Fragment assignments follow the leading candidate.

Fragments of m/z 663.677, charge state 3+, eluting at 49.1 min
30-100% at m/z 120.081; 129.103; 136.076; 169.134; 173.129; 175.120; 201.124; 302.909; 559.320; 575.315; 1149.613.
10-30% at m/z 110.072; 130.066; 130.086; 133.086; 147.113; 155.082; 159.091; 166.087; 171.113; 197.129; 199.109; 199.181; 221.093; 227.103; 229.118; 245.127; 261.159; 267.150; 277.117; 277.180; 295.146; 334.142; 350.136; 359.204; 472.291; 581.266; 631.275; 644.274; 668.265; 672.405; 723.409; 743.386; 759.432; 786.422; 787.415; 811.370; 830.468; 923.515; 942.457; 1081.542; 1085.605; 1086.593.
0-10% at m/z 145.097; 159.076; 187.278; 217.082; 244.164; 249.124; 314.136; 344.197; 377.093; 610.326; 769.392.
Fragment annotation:
y1	147.11
y5	610.33
y6	723.41
y10	1149.61
y10^2	575.32
b2	221.09
b3	350.14
b5	644.27
y1-H2O	129.10
y1-NH3	130.09
internal PES	314.14
internal GEF	334.14
internal FPV	344.20
immonium F	120.08
immonium Y	136.08
Call: YGEFFPVPESILTSM[+15.9949]KK [confident]
Explained intensity: 38%
Bond coverage: 7 of 16
Neutral mass: 1988.009 Da

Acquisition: The sample was taken from Homo sapiens. Digest: trypsin. Tandem mass spectra were obtained on Orbitrap Fusion Lumos by means of HCD fragmentation.